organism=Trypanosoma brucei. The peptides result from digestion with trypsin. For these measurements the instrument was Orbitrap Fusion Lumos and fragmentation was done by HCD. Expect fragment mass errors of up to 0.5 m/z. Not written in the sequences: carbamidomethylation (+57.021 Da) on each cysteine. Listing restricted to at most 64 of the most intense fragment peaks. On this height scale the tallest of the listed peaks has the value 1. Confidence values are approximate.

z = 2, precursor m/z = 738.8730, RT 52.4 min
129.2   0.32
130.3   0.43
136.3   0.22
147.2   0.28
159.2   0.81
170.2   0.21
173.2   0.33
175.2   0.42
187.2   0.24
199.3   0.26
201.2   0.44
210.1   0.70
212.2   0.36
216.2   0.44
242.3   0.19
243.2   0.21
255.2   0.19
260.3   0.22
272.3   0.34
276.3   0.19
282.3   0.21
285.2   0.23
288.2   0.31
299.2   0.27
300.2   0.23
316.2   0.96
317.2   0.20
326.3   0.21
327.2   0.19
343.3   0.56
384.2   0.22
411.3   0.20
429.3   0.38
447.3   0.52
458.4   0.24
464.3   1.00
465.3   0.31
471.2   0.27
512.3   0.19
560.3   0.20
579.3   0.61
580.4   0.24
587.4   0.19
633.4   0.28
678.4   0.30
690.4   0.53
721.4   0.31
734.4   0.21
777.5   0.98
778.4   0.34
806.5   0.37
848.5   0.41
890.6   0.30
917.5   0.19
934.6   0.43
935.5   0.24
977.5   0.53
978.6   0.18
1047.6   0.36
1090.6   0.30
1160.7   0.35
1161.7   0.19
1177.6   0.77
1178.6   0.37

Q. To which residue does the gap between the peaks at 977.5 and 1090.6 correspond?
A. It works out to 113.1, which fits leucine or isoleucine (L/I) (residue mass 113.1).

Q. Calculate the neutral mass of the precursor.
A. (m/z − 1.00728) × 2 = 1475.731 Da.

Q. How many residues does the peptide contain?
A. Length: 13 residues.

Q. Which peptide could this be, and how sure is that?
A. ISVSLENFEDAPR - 0.99

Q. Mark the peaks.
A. a2 = 173.2, y1 = 175.2, b2 = 201.2, y2-NH3 = 255.2, y2 or a3 = 272.3, b3-H2O = 282.3, b3 = 300.2, y3-NH3 = 326.3, y3 = 343.3, y4 = 458.4, y5 = 587.4, y6 = 734.4, y7 = 848.5, b8 = 890.6, y8 = 977.5, y8 isotope = 978.6, y9 = 1090.6, y10 = 1177.6, y10 isotope = 1178.6

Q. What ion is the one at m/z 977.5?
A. Assignment for m/z 977.5: y8, i.e. the last 8 residues (ENFEDAPR), charge 1+.